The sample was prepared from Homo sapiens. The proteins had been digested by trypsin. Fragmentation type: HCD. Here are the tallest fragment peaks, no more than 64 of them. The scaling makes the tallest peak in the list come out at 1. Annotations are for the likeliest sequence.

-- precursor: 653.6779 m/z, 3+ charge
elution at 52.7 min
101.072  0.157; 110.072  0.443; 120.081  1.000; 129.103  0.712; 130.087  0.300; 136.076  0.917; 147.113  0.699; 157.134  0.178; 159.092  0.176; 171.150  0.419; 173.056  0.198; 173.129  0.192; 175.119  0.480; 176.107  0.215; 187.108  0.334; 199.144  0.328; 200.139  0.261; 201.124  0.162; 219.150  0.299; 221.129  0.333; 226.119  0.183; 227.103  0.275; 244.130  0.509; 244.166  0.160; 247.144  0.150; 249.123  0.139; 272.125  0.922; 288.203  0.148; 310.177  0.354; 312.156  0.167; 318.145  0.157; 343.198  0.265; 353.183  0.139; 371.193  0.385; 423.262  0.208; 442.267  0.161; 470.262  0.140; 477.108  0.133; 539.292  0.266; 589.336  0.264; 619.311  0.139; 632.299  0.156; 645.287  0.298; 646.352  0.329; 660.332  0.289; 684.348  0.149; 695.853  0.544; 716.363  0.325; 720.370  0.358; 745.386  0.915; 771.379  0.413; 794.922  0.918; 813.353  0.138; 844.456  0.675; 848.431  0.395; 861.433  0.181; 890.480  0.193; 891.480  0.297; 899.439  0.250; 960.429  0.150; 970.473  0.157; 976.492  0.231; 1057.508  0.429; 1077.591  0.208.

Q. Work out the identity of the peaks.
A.
y1 147.113
y2 310.177
y3 423.262
y7 861.433
y11^2 660.332
y12^2 695.853
y13^2 745.386
y14^2 794.922
y15^2 844.456
b2 173.056
b3 272.125
b4 371.193
b5 470.262
y1-H2O 129.103
y1-NH3 130.087
b4-H2O 353.183
a3 244.130
a4 343.198
a5 442.267
immonium Y 136.076

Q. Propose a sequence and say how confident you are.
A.
1. N[+0.9840]GVVVVATSNRPPEDLYK (prob. 99%)

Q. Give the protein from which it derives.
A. AFG1-like ATPase (AFG1L, Q8WV93), residues 236 to 253.